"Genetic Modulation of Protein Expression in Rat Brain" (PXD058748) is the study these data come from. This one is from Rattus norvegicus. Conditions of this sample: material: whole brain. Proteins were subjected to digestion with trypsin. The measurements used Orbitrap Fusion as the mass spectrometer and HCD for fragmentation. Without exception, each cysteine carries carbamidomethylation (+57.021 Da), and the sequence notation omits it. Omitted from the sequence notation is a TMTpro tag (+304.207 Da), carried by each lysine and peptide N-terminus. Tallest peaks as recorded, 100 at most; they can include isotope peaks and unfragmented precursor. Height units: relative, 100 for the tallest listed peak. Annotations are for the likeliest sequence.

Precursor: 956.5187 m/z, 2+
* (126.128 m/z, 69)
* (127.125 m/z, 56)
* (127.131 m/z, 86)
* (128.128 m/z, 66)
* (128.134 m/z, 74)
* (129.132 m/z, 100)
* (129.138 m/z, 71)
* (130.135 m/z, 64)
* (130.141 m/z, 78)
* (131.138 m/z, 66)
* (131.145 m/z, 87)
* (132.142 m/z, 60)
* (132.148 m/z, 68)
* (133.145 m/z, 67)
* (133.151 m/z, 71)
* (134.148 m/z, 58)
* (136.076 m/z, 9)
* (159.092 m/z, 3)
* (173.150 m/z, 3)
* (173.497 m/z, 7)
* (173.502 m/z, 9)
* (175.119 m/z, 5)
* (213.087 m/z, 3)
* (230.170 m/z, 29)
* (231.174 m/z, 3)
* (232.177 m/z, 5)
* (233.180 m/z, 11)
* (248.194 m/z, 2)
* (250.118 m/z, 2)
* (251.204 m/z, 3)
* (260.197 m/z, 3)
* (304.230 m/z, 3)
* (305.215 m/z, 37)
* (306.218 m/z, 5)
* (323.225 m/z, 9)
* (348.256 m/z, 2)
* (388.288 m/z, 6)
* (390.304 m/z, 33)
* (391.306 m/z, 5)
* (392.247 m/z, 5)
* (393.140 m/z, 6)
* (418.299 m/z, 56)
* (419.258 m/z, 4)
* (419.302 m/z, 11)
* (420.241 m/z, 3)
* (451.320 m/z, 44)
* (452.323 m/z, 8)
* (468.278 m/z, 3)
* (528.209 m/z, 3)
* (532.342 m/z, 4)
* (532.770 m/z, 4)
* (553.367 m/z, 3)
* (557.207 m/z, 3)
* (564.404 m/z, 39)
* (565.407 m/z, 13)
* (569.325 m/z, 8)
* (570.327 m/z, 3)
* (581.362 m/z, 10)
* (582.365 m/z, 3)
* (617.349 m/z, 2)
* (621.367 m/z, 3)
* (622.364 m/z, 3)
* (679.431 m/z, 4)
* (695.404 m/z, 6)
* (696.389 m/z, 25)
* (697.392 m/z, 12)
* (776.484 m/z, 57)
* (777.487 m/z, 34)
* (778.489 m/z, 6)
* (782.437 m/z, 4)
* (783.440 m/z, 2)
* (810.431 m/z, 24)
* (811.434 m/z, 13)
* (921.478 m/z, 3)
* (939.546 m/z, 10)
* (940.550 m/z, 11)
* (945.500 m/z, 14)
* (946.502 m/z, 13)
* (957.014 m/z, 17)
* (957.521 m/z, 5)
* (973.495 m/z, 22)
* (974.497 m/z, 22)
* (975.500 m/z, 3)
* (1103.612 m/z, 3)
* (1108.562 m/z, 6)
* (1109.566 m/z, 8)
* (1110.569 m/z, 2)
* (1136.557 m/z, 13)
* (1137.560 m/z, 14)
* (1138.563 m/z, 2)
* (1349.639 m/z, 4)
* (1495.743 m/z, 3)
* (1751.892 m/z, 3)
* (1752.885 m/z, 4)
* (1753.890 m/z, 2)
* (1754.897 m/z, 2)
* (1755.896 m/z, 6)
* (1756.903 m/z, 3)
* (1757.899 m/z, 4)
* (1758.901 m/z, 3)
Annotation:
- tag reporter, 129.132
- tag reporter, 131.145
- tag reporter, 127.131
- tag reporter, 130.141
- tag reporter, 128.134
- tag reporter, 133.151
- tag reporter, 129.138
- tag reporter, 126.128
- tag reporter, 132.148
- tag reporter, 133.145
- tag reporter, 128.128
- tag reporter, 131.138
- tag reporter, 130.135
- tag reporter, 132.142
- tag reporter, 134.148
- y4, 776.484
- b1, 418.299
- tag reporter, 127.125
- y1, 451.320
- y2, 564.404
- intact tag, 305.215
- y4 M+1, 777.487
- a1, 390.304
- b3, 696.389
- b4, 810.431
- b5 M+1, 974.497
- b5, 973.495
- a5, 945.500
- b6 M+1, 1137.560
- b6, 1136.557
- y2 M+1, 565.407
- b4 M+1, 811.434
- a5 M+1, 946.502
- b3 M+1, 697.392
- y5 M+1, 940.550
- b1 M+1, 419.302
- b2, 581.362
- y5, 939.546
- immonium Y, 136.076
- y1 M+1, 452.323
- internal YDN, 393.140
- y4 M+2, 778.489
- a6, 1108.562
- a1 M+1, 391.306
- intact tag M+1, 306.218
- y3, 679.431
- a4, 782.437
- b5 M+2, 975.500
- b2 M+1, 582.365
- internal PD, 213.087
- a2, 553.367
- a4 M+1, 783.440
- b6 M+2, 1138.563
Best match: IYDNYYPDLK
Est. probability: 0.99
Chemical formula: C78[13C]14H136N14[15N]4O25
Calculated mass: 1911.0275 Da
Explained intensity: 88%
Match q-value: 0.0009
Protein: Coxsackievirus and adenovirus receptor homolog (Cxadr, Q9R066)
Protein's organism: Rattus norvegicus
Precursor neutral mass: 1911.023 Da
Residues the ladder does not order: none